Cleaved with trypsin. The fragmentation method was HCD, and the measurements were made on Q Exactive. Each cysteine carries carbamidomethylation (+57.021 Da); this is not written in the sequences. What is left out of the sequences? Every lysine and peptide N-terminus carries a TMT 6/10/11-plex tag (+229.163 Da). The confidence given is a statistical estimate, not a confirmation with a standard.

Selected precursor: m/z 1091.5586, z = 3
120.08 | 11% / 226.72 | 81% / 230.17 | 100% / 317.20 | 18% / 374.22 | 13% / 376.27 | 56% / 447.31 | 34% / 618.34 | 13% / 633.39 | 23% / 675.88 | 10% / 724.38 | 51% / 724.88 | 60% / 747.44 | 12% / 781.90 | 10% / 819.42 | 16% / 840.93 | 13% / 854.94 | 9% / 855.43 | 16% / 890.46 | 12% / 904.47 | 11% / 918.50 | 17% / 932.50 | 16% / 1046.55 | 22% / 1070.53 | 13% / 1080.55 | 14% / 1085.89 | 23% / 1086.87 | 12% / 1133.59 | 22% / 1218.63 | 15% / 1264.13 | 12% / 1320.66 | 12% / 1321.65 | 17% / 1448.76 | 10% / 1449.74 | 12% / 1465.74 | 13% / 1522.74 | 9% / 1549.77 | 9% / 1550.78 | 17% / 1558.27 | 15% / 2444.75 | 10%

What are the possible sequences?
SGPYGQIFRPDNFVFGQSGAGNNWAK
P(correct): 0.99

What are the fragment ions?
230.17 (whole tag); 724.88 (b(11)++ isotope); 376.27 (y(1)); 724.38 (b(11)++); 447.31 (y(2)); 1085.89 (p-NH3+++); 633.39 (y(3)); 1133.59 (y(9)); 1046.55 (y(8)); 317.20 (b(1)); 918.50 (y(6)); 855.43 (b(13)++ isotope); 932.50 (b(7)); 819.42 (b(6)); 1218.63 (b(9)-NH3); 1070.53 (b(17)++); 374.22 (b(2)); 1465.74 (y(12)); 618.34 (b(9)++); 747.44 (y(4)); 1320.66 (b(23)++); 904.47 (b(14)++); 120.08 (imm. F); 854.94 (b(13)++)